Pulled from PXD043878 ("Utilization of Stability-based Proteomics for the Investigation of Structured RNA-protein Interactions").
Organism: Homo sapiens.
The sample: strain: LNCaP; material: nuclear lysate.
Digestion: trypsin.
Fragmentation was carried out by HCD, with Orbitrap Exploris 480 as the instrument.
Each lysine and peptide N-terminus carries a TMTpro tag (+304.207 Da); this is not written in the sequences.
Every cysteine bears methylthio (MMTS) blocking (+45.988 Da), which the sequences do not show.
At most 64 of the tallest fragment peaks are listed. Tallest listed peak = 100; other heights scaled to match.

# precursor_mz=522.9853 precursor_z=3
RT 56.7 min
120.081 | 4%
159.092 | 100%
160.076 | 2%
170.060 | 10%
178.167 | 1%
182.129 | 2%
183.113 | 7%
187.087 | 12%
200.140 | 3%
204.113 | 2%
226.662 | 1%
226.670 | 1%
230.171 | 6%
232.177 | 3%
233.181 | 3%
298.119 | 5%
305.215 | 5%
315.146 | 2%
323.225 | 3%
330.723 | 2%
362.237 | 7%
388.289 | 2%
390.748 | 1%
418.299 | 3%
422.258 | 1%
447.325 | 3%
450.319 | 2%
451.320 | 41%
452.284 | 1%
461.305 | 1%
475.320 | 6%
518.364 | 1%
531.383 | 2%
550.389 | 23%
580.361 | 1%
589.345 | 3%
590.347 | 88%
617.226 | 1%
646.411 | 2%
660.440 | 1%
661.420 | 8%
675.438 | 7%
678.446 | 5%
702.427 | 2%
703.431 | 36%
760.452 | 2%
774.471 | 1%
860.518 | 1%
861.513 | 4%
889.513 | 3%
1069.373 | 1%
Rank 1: GLDLWQVK (confident)
PTMs: only the fixed ones | Theoretical neutral mass: 1565.9427 Da | Mass error: -5.5 ppm | Intensity explained: 78% | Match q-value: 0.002 | Protein: Calreticulin (CALR, P27797) | Order not shown by the fragments: none
Interpreted peaks: 159.092 -> W immonium; 305.215 -> cleaved tag; 315.146 -> internal WQ; 362.237 -> b(1)+; 447.325 -> a(2)+; 451.320 -> y(1)+; 475.320 -> b(2)+; 550.389 -> y(2)+; 590.347 -> b(3)+; 660.440 -> y(3)-H2O+; 661.420 -> y(3)-NH3+; 675.438 -> a(4)+; 678.446 -> y(3)+; 703.431 -> b(4)+; 861.513 -> a(5)+; 889.513 -> b(5)+